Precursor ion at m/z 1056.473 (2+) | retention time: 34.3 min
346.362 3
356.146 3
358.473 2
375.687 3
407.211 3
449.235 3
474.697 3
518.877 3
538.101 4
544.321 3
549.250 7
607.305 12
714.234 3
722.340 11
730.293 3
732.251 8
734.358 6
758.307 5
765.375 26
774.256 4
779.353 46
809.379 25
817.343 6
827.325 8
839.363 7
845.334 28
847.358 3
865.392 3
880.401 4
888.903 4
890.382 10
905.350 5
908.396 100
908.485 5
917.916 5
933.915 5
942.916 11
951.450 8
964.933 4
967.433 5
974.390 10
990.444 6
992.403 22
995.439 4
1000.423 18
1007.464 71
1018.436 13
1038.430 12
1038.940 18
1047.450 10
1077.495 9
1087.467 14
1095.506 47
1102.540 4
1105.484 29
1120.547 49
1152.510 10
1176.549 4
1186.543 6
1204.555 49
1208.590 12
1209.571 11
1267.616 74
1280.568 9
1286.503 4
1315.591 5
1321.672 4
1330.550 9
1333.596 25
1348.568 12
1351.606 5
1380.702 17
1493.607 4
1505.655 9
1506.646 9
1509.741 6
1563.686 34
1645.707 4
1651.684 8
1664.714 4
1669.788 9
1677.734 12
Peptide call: SPEEC(+57.02)EIFLVEGDSAGGSTK (very strong, 99%)
Modified residues: carbamidomethylation on C5 | Chemical formula: C88H138N22O36S | Calculated monoisotopic mass: 2110.9365 Da | Intensity explained: 60% | Backbone bonds with an ion: 10 of 19 | Order taken from the database: S1-E4, G12-D13, S14-A15, G16-K20
Fragment annotation:
356.146,internal-PEE
449.235,y5
607.305,y7
714.234,b6-H2O
732.251,b6
758.307,internal-PEEC(+57.02)EI
779.353,y9
817.343,a7
827.325,b7-H2O
845.334,b7
890.382,y10-H2O
908.396,y10
974.390,b8-H2O
990.444,y11-NH3
992.403,b8
1007.464,y11
1077.495,a9
1087.467,b9-H2O
1102.540,y12-H2O
1105.484,b9
1120.547,y12
1186.543,b10-H2O
1204.555,b10
1267.616,y13
1315.591,b11-H2O
1333.596,b11
1380.702,y14
1505.655,b13
1506.646,b13 iso1
1509.741,y15
1645.707,b15-H2O
1669.788,y16

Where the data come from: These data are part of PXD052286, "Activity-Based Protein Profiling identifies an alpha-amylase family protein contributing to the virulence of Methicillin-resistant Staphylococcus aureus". The material is from Staphylococcus aureus. Live cells labelled with biotinylated probes (2 µM) or DMSO, lysed in RIPA, streptavidin enrichment, on-bead trypsin digestion, C18 cleanup; nanoLC C18 60 min gradient, Orbitrap Exploris 480 DDA Top20; Proteome Discoverer 2.5. Experimental condition: strain: USA300 JE2; material: cells; medium: tryptic soy agar with 100 mM MgCl2; time: 24 h growth; extract: streptavidin enrichment of probe-labelled proteins. The sample was digested using trypsin. Fragmentation technique: CID.